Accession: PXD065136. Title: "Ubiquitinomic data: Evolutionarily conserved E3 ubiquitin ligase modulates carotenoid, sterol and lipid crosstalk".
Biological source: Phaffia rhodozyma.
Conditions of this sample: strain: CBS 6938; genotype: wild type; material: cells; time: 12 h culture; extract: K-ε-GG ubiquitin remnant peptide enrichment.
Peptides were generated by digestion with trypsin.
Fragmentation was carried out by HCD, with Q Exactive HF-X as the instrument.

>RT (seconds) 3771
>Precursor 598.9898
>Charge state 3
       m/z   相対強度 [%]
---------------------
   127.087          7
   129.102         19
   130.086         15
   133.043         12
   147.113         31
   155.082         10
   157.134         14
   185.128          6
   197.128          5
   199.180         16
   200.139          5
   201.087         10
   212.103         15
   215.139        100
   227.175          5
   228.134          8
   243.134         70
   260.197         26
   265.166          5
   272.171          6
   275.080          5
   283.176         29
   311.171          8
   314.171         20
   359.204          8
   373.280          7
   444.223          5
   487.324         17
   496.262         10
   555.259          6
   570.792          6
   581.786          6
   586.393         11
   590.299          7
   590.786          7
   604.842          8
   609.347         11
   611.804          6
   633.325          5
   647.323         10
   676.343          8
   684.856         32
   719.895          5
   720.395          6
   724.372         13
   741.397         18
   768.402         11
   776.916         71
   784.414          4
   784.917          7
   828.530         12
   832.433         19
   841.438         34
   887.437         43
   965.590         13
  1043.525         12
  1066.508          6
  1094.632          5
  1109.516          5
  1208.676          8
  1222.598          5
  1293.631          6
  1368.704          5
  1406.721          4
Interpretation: IEALC[Carbamidomethyl]NEHK[GG]VNLIK
Confidence: very high
Theoretical neutral mass: 1793.9458 Da | Cleavages seen: 13 of 13 | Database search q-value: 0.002 | Source protein: 40S ribosomal protein S12 (A0A0F7SMC9) | Organism: Phaffia rhodozyma | Observed mass: 1793.948 Da | Cleavage: one end was not made by the enzyme
Peaks accounted for: {"a2": 215.139, "y12++": 776.916, "b2": 243.134, "y13++": 841.438, "y10++": 684.856, "y1": 147.113, "y2": 260.197, "b3": 314.171, "y13-H2O++": 832.433, "y1-H2O": 129.102, "y11++": 741.397, "y4": 487.324, "internal-LI-CO": 199.180, "y1-NH3": 130.086, "internal-AL-CO": 157.134, "y7": 965.590, "imm(C(cam))": 133.043, "y6": 828.530, "y12-NH3++": 768.402, "y5": 586.393, "internal-EA": 201.087, "y10-NH3++": 676.343, "y9++": 604.842, "y9": 1208.676, "internal-NL": 228.134, "y3": 373.280, "internal-AL": 185.128, "y8": 1094.632, "y10": 1368.704, "internal-C[Carbamidomethyl]N": 275.080, "internal-NL-CO": 200.139, "internal-LI": 227.175}